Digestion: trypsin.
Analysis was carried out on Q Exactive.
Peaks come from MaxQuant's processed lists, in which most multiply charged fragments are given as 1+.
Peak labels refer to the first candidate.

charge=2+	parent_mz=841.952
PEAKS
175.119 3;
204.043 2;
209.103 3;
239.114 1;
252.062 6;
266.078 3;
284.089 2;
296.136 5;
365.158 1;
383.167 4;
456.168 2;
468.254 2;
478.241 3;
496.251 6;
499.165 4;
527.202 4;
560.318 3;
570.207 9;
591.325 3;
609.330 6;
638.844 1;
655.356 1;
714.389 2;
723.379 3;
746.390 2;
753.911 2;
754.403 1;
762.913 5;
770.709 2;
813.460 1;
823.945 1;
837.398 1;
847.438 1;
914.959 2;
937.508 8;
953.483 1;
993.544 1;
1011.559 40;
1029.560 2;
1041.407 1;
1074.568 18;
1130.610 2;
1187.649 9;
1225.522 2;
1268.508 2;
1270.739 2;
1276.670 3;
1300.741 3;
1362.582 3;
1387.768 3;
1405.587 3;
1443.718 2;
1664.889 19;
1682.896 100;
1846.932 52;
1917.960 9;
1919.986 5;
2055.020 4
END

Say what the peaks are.
175.119 (y1), 560.318 (y5), 723.379 (y6), 937.508 (y8), 1074.568 (y9), 1187.649 (y10), 1300.741 (y11), 1387.768 (y12), 762.913 (y13^2+), 296.136 (b3), 383.167 (b4), 496.251 (b5), 609.330 (b6), 746.390 (b7), 847.438 (b8), 753.911 (y13-H2O^2+), 754.403 (y13-NH3^2+), 365.158 (b4-H2O), 478.241 (b5-H2O), 591.325 (b6-H2O), 468.254 (a5), 1682.896 (prec)

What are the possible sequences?
TGHSLLHTLYGQSLR
Conf.: near certain, 99%

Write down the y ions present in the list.
y1, y5, y6, y8, y9, y10, y11, y12 and y13.

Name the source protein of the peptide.
succinate dehydrogenase (NEMVEDRAFT_v1g113343, A7SCJ3), residues 170 to 184.